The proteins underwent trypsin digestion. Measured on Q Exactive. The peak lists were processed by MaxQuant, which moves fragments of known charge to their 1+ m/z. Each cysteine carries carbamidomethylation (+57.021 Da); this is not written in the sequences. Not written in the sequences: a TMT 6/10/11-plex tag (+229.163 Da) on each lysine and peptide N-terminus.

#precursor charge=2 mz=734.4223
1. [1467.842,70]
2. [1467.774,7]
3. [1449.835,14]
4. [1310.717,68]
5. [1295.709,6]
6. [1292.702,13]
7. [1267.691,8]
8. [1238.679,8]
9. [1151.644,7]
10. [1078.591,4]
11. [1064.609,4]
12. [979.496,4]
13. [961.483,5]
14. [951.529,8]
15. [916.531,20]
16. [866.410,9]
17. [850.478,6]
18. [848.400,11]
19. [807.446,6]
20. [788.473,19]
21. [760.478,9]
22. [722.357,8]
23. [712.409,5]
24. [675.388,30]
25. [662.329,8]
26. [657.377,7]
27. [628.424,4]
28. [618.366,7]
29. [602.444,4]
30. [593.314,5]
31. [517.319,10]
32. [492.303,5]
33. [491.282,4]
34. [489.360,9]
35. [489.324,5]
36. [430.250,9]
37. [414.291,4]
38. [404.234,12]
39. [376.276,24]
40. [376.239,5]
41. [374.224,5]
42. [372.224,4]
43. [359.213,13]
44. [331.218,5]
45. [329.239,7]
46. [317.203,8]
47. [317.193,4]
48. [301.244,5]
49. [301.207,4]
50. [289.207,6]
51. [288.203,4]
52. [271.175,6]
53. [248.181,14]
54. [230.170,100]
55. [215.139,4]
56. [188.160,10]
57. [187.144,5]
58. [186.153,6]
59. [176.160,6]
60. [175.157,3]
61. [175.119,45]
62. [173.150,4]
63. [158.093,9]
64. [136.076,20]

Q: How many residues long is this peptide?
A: Its length is 11 residues.

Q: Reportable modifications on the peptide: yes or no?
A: Modifications to report: none.

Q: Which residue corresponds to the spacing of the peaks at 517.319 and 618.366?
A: The peaks are 101.047 apart, matching threonine (T) with residue mass 101.048.

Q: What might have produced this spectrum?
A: SSLTGLQYTLR (confidence 0.99)

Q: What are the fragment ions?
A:
| m/z | ion |
|---|---|
| 175.12 | y_1 |
| 288.20 | y_2 |
| 850.48 | y_7 |
| 951.53 | y_8 |
| 1064.61 | y_9 |
| 1151.64 | y_10 |
| 317.20 | b_1 |
| 404.23 | b_2 |
| 517.32 | b_3 |
| 618.37 | b_4 |
| 675.39 | b_5 |
| 788.47 | b_6 |
| 916.53 | b_7 |
| 158.09 | y_1-NH3 |
| 271.18 | y_2-NH3 |
| 372.22 | y_3-NH3 |
| 657.38 | b_5-H2O |
| 289.21 | a_1 |
| 376.24 | a_2 |
| 489.32 | a_3 |
| 760.48 | a_6 |
| 1467.84 | parent |
| 136.08 | imm. Y |
| 230.17 | intact tag |

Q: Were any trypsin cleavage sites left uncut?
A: None were missed.

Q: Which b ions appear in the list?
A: b1, b2, b3, b4, b5, b6 and b7.